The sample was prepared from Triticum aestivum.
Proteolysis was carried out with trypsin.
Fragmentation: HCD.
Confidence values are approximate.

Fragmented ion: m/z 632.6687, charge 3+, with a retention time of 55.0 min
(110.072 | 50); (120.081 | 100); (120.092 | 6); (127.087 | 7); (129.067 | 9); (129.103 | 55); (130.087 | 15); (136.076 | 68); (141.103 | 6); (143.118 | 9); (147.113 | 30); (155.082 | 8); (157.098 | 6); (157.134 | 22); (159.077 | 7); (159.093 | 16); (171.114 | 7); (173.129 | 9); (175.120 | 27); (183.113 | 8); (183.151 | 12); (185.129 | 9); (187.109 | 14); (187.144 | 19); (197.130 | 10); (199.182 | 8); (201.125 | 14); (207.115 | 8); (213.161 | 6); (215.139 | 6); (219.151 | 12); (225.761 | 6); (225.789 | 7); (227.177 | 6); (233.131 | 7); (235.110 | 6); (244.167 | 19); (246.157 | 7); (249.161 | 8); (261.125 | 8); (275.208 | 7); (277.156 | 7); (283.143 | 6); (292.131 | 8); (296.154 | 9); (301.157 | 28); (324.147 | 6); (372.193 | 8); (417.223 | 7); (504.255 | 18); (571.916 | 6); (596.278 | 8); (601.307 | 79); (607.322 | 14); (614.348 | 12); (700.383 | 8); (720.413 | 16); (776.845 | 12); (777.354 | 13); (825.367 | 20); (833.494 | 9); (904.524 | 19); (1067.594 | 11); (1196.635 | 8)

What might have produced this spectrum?
1) DVALAHILAYEVPSANGR (prob. 0.99)

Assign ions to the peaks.
y1: 175.120
y4: 417.223
y5: 504.255
y6: 601.307
y6++: 301.157
y7: 700.383
b6: 607.322
b7: 720.413
b8: 833.494
b9: 904.524
b10: 1067.594
b11: 1196.635
a2: 187.109
H immonium: 110.072
Y immonium: 136.076